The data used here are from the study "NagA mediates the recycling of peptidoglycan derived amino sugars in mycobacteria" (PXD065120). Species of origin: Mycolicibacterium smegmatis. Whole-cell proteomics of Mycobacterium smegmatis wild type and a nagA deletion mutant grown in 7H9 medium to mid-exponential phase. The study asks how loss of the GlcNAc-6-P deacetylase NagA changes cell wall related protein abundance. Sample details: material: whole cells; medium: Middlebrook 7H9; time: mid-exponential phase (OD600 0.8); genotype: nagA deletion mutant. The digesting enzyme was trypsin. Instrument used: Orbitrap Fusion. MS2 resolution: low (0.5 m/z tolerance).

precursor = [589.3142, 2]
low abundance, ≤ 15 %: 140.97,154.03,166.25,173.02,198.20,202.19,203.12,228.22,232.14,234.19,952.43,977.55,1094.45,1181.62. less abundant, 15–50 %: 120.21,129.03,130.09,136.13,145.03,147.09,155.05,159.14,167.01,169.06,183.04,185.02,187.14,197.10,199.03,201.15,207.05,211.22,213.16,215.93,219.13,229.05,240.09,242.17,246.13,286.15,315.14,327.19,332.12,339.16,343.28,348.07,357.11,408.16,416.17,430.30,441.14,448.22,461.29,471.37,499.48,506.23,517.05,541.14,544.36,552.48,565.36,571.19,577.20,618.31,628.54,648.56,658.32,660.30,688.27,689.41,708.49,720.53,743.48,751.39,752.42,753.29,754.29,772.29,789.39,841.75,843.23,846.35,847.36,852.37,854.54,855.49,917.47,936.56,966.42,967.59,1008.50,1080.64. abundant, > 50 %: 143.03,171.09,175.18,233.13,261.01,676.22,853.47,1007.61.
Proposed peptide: AVAFLVSEDAR
Chance of being right: 99%
Not ruled out: none close
Modified residues: none
Molecular formula: C52H84N14O17
Monoisotopic mass: 1176.6139 Da
Error: -0.0 ppm
Share of listed intensity explained: 20%
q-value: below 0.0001
Protein: Short-chain dehydrogenase/reductase SDR (MSMEI_3033, I7G1A4)
Order not fixed by the main ion series: A1-V2, S7-D9
Peak labels:
imm. F	120.21
a2	143.03
b2	171.09
y1	175.18
b3	242.17
y2	246.13
y5	577.20
y6-H2O	658.32
y6	676.22
y7	789.39
y8	936.56
y9	1007.61
y9 13C	1008.50